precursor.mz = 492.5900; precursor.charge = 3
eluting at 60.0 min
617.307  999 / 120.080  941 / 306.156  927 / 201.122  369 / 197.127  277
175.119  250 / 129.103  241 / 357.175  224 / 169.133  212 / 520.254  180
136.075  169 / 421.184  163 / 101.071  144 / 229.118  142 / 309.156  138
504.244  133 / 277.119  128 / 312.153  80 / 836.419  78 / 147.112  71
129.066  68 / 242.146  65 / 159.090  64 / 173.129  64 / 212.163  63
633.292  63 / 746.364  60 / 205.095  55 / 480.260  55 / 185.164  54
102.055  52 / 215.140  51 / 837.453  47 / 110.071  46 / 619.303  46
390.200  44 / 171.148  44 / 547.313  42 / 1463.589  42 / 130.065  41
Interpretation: DLQFELIPVDMR (prob. 99%)
PTMs: none
Formula: C66H106N16O20S
Monoisotopic mass: 1474.7490 Da
Mass error: -0.6 ppm
Explained intensity: 80%
Bonds covered: 10 of 11
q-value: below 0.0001
Precursor neutral mass: 1474.748 Da
Stretches of unproven order: D1-L2
Peak identities:
617.31 y5
120.08 imm. F
306.16 y2
201.12 a2
197.13 internal-PV
175.12 y1
357.18 b3
169.13 internal-PV-CO
520.25 y4
421.18 y3
101.07 imm. Q
229.12 b2
309.16 y5^2
504.24 b4
277.12 internal-FE
312.15 internal-PVD
633.29 b5
746.36 b6
102.06 imm. E
390.20 internal-FEL

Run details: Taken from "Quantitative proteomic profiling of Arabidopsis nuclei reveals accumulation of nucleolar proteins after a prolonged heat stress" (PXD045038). organism=Arabidopsis thaliana. The sample: strain: Col-0; material: seedling nuclei; time: 15-day-old seedlings; medium: MS medium with 1% sucrose; extract: nuclear protein extract. Peptides were produced with trypsin as the protease. Instrument: Q Exactive Plus.